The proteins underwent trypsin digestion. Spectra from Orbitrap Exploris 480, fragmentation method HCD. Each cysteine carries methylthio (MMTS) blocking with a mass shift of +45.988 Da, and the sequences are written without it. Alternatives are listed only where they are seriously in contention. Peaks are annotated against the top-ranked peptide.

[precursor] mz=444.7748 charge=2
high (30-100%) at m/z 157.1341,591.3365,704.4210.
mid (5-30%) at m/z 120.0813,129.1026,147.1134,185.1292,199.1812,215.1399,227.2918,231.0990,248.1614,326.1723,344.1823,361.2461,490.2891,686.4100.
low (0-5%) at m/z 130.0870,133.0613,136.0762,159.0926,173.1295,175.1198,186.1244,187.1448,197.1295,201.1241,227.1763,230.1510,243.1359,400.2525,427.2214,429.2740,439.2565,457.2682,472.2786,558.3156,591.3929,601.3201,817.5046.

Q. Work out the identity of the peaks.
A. 147.1134 = y1+ +K | 248.1614 = y2+ +T | 361.2461 = y3+ +L | 490.2891 = y4+ +E | 591.3365 = y5+ +T | 704.4210 = y6+ +L | 817.5046 = y7+ +L | 185.1292 = b2+ +AL | 129.1026 = y1-H2O+ | 130.0870 = y1-NH3+ | 230.1510 = y2-H2O+ | 472.2786 = y4-H2O+ | 686.4100 = y6-H2O+ | 400.2525 = y7-H2O++ | 157.1341 = a2+ | 187.1448 = LT-CO internal | 197.1295 = LT-H2O internal | 199.1812 = LL-CO internal | 215.1399 = LT internal | 227.1763 = LL internal | 231.0990 = TE internal | 243.1359 = EL internal | 326.1723 = LTE-H2O internal | 344.1823 = LTE internal | 457.2682 = LLTE internal

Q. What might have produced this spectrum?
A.
- ALLTELTK, high

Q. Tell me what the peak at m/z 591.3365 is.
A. m/z 591.3365 is due to y5+, that is, the last 5 residues (TELTK), charge 1+.

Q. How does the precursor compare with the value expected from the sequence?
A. Calculated m/z 444.7737 implies an error of +2.5 ppm.